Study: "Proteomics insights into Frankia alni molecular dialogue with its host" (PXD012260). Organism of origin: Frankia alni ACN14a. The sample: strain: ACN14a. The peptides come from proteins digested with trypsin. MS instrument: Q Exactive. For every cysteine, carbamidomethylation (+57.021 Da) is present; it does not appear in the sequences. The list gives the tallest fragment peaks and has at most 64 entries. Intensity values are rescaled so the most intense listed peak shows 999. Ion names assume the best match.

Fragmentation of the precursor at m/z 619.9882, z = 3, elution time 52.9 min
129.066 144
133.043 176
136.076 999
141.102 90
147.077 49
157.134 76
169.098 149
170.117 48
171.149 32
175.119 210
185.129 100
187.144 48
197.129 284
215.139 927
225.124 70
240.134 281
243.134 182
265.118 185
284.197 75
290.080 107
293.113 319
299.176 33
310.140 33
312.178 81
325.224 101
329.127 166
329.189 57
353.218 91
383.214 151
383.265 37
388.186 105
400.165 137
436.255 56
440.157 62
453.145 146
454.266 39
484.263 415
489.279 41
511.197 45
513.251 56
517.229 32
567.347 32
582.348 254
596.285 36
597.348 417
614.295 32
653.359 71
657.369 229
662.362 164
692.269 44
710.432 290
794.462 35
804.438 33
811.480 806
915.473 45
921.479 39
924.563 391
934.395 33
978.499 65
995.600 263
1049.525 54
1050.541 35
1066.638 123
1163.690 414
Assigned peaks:
mz,ion
136.08,imm. Y
215.14,a_2
811.48,y_7
597.35,y_5
484.26,y_4
1163.69,y_11
924.56,y_8
293.11,internal-YE
710.43,y_6
240.13,internal-PAA
995.60,y_9
582.35,y_11++
175.12,y_1
265.12,internal-YE-CO
243.13,b_2
133.04,imm. C(cam)
329.13,internal-CPA
662.36,y_12++
383.21,y_3
169.10,internal-PA
453.15,internal-YEC
400.17,internal-CPAA
1066.64,y_10
290.08,internal-EC
388.19,b_3-H2O
185.13,internal-AI
353.22,internal-PAAI
141.10,internal-PA-CO
312.18,y_2
157.13,internal-AI-CO
653.36,y_12-H2O++
225.12,b_2-H2O
454.27,internal-PAAIT
299.18,y_5++
934.40,b_8
517.23,b_4-H2O
567.35,internal-PAAITL
Top hit: EIYECPAAITLLTAHR
Assignment confidence: almost certain, 99%
Next best: none
Modifications: only the fixed ones; Elemental formula: C82H132N22O25S; Calculated monoisotopic mass: 1856.9455 Da; Mass error: -1.5 ppm; Explained intensity: 82%; Bonds covered: 13 of 15; Protein: Argininosuccinate synthase (argG, Q0RFB2); Observed mass: 1856.943 Da